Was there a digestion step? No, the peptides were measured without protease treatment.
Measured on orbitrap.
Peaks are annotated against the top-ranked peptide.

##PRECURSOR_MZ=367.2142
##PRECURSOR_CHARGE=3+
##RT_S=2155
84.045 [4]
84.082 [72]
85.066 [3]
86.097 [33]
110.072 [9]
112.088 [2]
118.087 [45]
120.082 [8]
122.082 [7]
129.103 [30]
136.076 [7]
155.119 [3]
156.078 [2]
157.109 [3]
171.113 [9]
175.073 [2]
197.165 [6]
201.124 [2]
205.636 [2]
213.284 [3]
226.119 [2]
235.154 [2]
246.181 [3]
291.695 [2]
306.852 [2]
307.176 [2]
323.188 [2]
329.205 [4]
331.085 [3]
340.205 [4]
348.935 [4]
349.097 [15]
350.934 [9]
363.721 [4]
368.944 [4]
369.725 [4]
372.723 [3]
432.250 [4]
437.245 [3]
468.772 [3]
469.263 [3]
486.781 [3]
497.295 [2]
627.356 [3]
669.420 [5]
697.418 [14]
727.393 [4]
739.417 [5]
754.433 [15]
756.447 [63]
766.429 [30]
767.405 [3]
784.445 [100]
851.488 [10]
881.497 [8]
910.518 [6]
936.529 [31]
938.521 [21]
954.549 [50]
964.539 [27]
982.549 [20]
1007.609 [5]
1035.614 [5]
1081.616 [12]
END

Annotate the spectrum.
y_1 +V at 118.09; b_3^2+ +RPR at 205.64; b_4 +S at 497.30; b_6 +LS at 697.42; b_7 +S at 784.45; b_8 +P at 881.50; b_9 +T at 982.55; y_2-H2O at 201.12; b_6-H2O^2+ at 340.21; b_7-H2O at 766.43; b_8-H2O^2+ at 432.25; b_9-H2O at 964.54; a_6 at 669.42; a_7 at 756.45; a_9 at 954.55; imm L/I at 86.10; imm R-NH3 at 112.09

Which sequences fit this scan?
  RPRSLSSPTV - 99%